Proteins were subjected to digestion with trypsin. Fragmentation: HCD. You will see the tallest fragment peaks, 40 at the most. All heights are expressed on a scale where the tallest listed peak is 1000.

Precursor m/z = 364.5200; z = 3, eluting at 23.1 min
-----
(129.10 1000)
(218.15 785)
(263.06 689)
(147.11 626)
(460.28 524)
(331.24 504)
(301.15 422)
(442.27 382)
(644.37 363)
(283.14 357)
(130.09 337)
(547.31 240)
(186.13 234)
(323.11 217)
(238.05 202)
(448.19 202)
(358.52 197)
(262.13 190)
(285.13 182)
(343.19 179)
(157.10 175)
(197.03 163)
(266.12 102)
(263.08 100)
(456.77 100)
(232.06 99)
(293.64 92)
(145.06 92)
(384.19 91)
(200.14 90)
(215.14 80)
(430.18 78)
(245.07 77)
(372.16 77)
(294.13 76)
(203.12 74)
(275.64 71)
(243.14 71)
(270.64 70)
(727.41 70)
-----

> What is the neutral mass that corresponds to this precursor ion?
Neutral mass = 3 × (m/z − 1.00728) = 1090.538 Da.

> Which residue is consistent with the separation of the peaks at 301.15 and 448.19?
The residue matching the gap of 147.04 is methionine (M) with oxidation, residue mass 147.04.

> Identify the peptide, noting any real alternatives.
DGKM(ox)PSEIAK
Estimated probability: 99%
Other contenders: none

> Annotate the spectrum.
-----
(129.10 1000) [y1-H2O]
(218.15 785) [y2]
(263.06 689) [none]
(147.11 626) [y1]
(460.28 524) [y4]
(331.24 504) [y3]
(301.15 422) [b3]
(442.27 382) [y4-H2O]
(644.37 363) [y6]
(283.14 357) [b3-H2O]
(130.09 337) [y1-NH3]
(547.31 240) [y5]
(186.13 234) [GK internal]
(323.11 217) [none]
(238.05 202) [none]
(448.19 202) [b4]
(358.52 197) [prec-H2O 3+]
(262.13 190) [none]
(285.13 182) [none]
(343.19 179) [prec-CH4SO 3+]
(157.10 175) [none]
(197.03 163) [none]
(266.12 102) [none]
(263.08 100) [none]
(456.77 100) [none]
(232.06 99) [none]
(293.64 92) [none]
(145.06 92) [a2]
(384.19 91) [b4-CH4SO]
(200.14 90) [y2-H2O]
(215.14 80) [EI-CO internal]
(430.18 78) [b4-H2O]
(245.07 77) [none]
(372.16 77) [b7-H2O 2+]
(294.13 76) [none]
(203.12 74) [none]
(275.64 71) [none]
(243.14 71) [EI internal]
(270.64 70) [none]
(727.41 70) [y7-CH4SO]
-----

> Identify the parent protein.
Ankyrin repeat, SAM and basic leucine zipper domain-containing protein 1 (ASZ1, Q8WWH4), residues 214 to 223.

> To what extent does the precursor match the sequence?
Error in ppm: +4.9 (calculated m/z 364.5182).

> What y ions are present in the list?
y1, y2, y3, y4, y5 and y6.